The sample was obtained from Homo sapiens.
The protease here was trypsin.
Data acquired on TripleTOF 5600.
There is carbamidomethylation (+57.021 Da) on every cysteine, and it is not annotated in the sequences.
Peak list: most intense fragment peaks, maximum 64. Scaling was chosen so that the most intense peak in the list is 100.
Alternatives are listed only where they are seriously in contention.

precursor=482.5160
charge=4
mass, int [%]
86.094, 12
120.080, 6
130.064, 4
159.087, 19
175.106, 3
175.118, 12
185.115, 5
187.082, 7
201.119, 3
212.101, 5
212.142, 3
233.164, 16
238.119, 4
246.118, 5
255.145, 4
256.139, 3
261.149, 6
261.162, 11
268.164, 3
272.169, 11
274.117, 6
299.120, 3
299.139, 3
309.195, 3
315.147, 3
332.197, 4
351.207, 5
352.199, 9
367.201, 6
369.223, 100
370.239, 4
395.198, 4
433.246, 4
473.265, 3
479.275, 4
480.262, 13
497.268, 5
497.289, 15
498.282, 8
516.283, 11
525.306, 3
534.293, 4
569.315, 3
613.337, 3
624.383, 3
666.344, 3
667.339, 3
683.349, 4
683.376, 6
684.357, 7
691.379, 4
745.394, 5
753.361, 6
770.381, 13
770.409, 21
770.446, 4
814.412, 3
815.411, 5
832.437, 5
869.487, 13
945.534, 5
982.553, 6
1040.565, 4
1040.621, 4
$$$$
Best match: FLATTPNSLLVSWQPPR 0.99
Elemental formula: C90H139N23O24
Theoretical neutral mass: 1926.0363 Da
Precursor mass error: -0.7 ppm
Intensity explained: 62%
From protein: Fibronectin (FN1, P02751)
Protein positions: 2002-2018
Taxon: Homo sapiens
Neutral mass: 1926.035 Da
Annotation: [(175.118, "y1"), (272.169, "y2"), (369.223, "y3"), (185.115, "y3^2"), (497.289, "y4"), (683.349, "y5"), (770.381, "y6"), (982.553, "y8"), (261.162, "b2"), (332.197, "b3"), (433.246, "b4"), (534.293, "b5"), (745.394, "b7"), (255.145, "y2-NH3"), (352.199, "y3-NH3"), (479.275, "y4-H2O"), (480.262, "y4-NH3"), (666.344, "y5-NH3"), (753.361, "y6-NH3"), (516.283, "b5-H2O"), (613.337, "b6-H2O"), (814.412, "b8-H2O"), (1040.565, "b10-H2O"), (233.164, "a2"), (212.101, "int PN"), (274.117, "int SW"), (315.147, "int WQ"), (525.306, "int PNSLL"), (86.094, "immonium L/I"), (120.080, "immonium F")]